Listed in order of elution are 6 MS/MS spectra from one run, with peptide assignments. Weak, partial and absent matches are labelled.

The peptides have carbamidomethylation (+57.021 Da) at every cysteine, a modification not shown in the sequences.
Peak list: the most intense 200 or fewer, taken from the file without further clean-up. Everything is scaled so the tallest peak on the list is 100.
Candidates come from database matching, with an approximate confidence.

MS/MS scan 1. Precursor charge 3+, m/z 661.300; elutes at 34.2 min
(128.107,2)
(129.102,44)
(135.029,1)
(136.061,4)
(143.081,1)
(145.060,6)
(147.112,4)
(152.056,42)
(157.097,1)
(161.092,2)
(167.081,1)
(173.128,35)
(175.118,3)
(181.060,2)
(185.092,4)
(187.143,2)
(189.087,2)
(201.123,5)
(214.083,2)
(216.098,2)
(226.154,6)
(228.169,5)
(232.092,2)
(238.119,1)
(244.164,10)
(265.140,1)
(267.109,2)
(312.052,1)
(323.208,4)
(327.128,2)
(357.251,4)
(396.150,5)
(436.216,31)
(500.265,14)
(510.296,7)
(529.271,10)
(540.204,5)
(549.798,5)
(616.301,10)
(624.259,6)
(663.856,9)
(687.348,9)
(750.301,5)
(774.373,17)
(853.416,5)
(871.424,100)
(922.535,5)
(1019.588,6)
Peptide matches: {"SGSS(+79.97)QELDVKPSASPQER": 0.75, "SGS(+79.97)SQELDVKPSASPQER": 0.20}
Too few site-determining ions to place the modification firmly.
Assigned peaks, assuming the first:
  145.060 b2
  157.097 internal PS-CO
  167.081 internal PS-H2O
  175.118 y1
  185.092 internal PS
  214.083 b3-H2O
  226.154 internal KP
  228.169 internal VK
  232.092 b3
  265.140 y4(2+)
  436.216 y8(2+)
  500.265 y9(2+)
  529.271 y4
  549.798 y10(2+)
  616.301 y5
  663.856 y12(2+)
  687.348 y6
  774.373 y7
  853.416 y8-H2O
  871.424 y8

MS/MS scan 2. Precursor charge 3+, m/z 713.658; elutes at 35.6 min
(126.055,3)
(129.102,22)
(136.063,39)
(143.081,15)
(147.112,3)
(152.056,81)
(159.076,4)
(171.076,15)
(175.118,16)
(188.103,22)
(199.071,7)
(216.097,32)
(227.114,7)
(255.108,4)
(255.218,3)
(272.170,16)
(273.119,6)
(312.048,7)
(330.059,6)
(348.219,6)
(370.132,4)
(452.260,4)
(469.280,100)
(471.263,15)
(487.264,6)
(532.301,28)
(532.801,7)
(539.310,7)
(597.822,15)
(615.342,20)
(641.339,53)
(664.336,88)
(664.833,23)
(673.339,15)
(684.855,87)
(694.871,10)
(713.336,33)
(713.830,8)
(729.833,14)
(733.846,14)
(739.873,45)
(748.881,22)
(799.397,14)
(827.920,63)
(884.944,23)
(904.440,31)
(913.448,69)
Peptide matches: {"NTGNGTQSSMGS(+79.97)PLTRPTPR": 0.90, "NTGNGTQSSMGSPLTRPT(+79.97)PR": 0.05}
Too few site-determining ions to place the modification firmly.
Assigned peaks, assuming the first:
  159.076 internal TG
  175.118 y1
  188.103 a2
  199.071 b2-NH3
  216.097 b2
  255.108 b3-H2O
  272.170 y2
  273.119 b3
  370.132 b4-NH3
  452.260 y4-H2O
  469.280 y8(2+)
  532.301 y10-H3PO4(2+)
  532.801 y10-H3PO4(2+) iso1
  597.822 y11-H3PO4(2+)
  641.339 y12-H3PO4(2+)
  684.855 y13-H3PO4(2+)
  733.846 y13(2+)
  748.881 y14-H3PO4(2+)
  827.920 y16-H3PO4(2+)
  884.944 y17-H3PO4(2+)
  913.448 y18-H3PO4(2+)

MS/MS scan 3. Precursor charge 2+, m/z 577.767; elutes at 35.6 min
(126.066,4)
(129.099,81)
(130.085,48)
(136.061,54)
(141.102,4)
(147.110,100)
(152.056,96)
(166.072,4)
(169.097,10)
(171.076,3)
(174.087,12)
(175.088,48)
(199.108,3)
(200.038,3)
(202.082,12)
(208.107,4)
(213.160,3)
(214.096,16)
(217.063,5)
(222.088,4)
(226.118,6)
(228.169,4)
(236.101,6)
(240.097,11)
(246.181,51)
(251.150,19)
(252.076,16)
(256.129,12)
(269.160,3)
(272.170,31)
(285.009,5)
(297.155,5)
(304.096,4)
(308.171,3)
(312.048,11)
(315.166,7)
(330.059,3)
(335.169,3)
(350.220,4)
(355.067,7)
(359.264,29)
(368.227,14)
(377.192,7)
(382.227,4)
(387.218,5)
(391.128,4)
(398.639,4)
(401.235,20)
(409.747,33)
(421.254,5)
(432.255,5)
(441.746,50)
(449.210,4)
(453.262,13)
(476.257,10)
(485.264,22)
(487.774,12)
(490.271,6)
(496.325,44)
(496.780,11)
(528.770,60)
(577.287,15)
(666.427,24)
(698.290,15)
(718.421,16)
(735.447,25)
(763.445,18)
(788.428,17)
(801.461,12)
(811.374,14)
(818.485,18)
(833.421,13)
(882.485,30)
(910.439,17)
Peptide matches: {"SSM(+15.99)S(+79.97)GLHLVK": 0.99}
Assigned peaks:
  130.085 y1-NH3
  147.110 y1
  213.160 internal LV
  228.169 y2-H2O
  246.181 y2
  251.150 internal LH
  304.096 b3-H2O
  308.171 internal GLH
  350.220 internal HLV
  359.264 y3
  368.227 y7-H3PO4(2+)
  391.128 b4-H3PO4
  398.639 b7(2+)
  421.254 internal GLHL
  441.746 y8-H3PO4(2+)
  485.264 y9-H3PO4(2+)
  496.325 y4
  528.770 precursor-H3PO4(2+)
  666.427 y6
  698.290 b7-H3PO4
  735.447 y7-H3PO4
  811.374 b8-H3PO4
  833.421 y7
  882.485 y8-H3PO4
  910.439 b9-H3PO4

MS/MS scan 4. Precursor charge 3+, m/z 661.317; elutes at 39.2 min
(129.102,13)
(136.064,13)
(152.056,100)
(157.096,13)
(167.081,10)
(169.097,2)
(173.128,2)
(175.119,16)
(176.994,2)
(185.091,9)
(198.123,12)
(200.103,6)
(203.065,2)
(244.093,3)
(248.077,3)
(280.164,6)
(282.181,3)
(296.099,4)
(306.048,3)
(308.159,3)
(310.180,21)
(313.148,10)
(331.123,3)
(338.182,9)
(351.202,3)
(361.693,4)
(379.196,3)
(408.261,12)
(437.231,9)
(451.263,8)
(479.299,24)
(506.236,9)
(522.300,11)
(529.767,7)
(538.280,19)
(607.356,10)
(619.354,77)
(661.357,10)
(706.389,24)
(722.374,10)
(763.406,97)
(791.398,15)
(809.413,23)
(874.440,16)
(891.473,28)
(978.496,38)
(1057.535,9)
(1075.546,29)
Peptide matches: {"KS(+79.97)PLAQDSPSQGSPALYR": 0.99}
Assigned peaks:
  157.096 internal SP-CO
  167.081 internal SP-H2O
  169.097 internal PA
  175.119 y1
  185.091 internal SP
  198.123 b2-H3PO4
  200.103 internal AQ
  203.065 internal DS
  244.093 internal QD
  282.181 internal PLA
  296.099 b2
  310.180 y5(2+)
  313.148 internal PSQ
  331.123 internal QDS
  338.182 y2
  361.693 b7-H3PO4(2+)
  408.261 b4-H3PO4
  437.231 y8-H2O(2+)
  451.263 y3
  479.299 b5-H3PO4
  506.236 b4
  522.300 y4
  529.767 y10-NH3(2+)
  538.280 y10(2+)
  607.356 b6-H3PO4
  619.354 y5
  706.389 y6
  722.374 b7-H3PO4
  763.406 y7
  809.413 b8-H3PO4
  874.440 y8-NH3
  891.473 y8
  978.496 y9
  1057.535 y10-H2O
  1075.546 y10

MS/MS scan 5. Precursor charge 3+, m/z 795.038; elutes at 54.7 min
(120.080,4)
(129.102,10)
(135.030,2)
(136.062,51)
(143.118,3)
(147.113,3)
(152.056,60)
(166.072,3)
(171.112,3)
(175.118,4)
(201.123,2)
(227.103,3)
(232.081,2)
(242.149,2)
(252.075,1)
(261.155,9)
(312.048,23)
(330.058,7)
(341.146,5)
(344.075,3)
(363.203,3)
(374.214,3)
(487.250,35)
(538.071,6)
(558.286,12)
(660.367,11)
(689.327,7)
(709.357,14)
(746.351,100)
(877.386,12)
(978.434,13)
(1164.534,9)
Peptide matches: {"KSS(+79.97)PGTQDLLGIQTGMMAPENK": 0.60, "KS(+79.97)SPGTQDLLGIQTGMMAPENK": 0.20, "KSSPGT(+79.97)QDLLGIQTGMMAPENK": 0.05}
Too few site-determining ions to place the modification firmly.
Assigned peaks, assuming the first:
  129.102 y1-H2O
  147.113 y1
  232.081 b4-NH3(2+)
  261.155 y2
  341.146 internal PEN
  487.250 y4
  558.286 y5
  689.327 y6
  877.386 y8
  978.434 y9
  1164.534 b11

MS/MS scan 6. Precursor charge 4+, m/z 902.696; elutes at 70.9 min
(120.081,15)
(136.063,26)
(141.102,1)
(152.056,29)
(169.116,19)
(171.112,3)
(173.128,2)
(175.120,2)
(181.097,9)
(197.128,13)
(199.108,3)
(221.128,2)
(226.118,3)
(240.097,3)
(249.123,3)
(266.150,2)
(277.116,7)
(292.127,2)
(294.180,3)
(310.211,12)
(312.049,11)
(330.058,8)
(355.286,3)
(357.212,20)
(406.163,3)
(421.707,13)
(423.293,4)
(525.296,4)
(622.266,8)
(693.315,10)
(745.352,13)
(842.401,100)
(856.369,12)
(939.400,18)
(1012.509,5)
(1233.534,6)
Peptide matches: {"RGS(+79.97)LQAYTFEEQPTLPVLLPTSSGLPPGWEEK": 0.55}
Assigned peaks:
  120.081 immonium F
  171.112 internal GL
  181.097 internal PT-H2O
  197.128 internal PV
  199.108 internal PT
  221.128 internal TF-CO
  226.118 internal QP
  249.123 internal TF
  277.116 internal FE
  310.211 internal LPV
  406.163 internal FEE
  421.707 y7(2+)
  423.293 internal LPVL
  622.266 b5
  693.315 b6
  745.352 y6
  842.401 y7
  856.369 b7
  939.400 b8-H2O
  1012.509 y9
  1233.534 b10

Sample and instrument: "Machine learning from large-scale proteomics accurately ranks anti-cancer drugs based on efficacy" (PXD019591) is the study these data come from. This sample is of Homo sapiens origin. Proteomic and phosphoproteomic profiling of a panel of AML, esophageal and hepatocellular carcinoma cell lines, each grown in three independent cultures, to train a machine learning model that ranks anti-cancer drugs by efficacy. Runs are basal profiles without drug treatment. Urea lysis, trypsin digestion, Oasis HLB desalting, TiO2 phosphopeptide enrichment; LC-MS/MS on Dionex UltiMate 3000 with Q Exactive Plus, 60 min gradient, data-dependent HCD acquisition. The sample: material: cancer cell line. Cleavage enzyme: trypsin. Data acquired on Q Exactive Plus.